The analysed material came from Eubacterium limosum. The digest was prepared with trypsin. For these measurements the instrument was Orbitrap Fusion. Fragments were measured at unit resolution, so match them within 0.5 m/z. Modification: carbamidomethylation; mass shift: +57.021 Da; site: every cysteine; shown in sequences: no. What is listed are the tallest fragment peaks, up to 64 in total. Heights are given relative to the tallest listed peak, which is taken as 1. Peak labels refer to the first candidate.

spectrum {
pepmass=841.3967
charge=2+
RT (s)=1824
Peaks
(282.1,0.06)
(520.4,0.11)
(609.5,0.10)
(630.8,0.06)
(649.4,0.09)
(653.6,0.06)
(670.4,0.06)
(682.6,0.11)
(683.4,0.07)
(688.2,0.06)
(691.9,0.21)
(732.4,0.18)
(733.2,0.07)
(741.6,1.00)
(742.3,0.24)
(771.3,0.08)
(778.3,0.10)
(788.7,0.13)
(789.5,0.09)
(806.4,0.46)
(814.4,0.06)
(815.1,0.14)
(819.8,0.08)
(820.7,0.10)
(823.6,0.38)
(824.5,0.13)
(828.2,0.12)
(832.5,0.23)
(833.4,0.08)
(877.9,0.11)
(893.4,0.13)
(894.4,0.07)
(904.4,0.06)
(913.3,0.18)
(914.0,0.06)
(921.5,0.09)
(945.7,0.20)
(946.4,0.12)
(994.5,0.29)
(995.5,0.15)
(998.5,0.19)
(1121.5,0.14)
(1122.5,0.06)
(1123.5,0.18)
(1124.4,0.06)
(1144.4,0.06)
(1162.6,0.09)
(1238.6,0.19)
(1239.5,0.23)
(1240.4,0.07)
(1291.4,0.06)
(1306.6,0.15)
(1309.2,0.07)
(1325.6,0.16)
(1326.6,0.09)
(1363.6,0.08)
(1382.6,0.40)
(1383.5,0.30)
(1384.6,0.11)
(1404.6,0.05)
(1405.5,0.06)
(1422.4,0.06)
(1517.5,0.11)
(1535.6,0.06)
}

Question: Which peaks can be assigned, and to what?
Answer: 282.1: b3-H2O, 520.4: y4, 649.4: y5, 688.2: b7, 691.9: y12 2+, 732.4: y13-H2O 2+, 741.6: y13 2+, 771.3: b8-H2O, 778.3: y6, 832.5: precursor-H2O 2+, 893.4: y7, 894.4: y7 13C, 904.4: b9, 994.5: y8, 995.5: y8 13C, 1123.5: y9, 1124.4: y9 13C, 1144.4: b11-H2O, 1238.6: y10, 1291.4: b12-H2O, 1325.6: y11, 1326.6: y11 13C, 1382.6: y12, 1383.5: y12 13C, 1404.6: b13-H2O, 1422.4: b13

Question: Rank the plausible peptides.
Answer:
1) EAVGSDETDEEFLLK	99%